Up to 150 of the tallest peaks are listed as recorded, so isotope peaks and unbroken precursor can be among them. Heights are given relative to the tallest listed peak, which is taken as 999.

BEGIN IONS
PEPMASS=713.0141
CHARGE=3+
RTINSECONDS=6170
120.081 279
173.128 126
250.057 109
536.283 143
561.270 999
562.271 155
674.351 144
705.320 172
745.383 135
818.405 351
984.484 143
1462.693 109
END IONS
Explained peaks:
mz,ion
561.270,y5
674.351,y6
745.383,y7
705.320,b6
818.405,b7
984.484,b9-H2O
120.081,immonium F
562.271,y5 M+1
Top hit: KTDC(cam)LSLPSFENAIPMGEK
Conf.: fairly confident
Elemental formula: C92H149N23O31S2; Calculated monoisotopic mass: 2136.0231 Da; Matched intensity: 83%; Cleavages seen: 5 of 18; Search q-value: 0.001; Source protein: Complement factor H (CFH, P08603); Observed mass: 2136.020 Da; Residues whose order the peaks leave open: K1-S6, P8-N12, P15-K19

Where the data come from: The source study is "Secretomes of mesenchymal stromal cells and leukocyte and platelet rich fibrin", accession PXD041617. In terms of species, the sample is from Homo sapiens. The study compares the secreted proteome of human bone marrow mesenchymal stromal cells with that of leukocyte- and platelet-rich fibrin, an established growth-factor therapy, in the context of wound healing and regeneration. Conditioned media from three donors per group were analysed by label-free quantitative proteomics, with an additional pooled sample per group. Conditions of this sample: material: L-PRF conditioned medium; extract: conditioned medium, 3 kDa ultrafiltration. The enzyme used for digestion was trypsin. Acquisition details: instrument LTQ Orbitrap Elite, fragmentation HCD.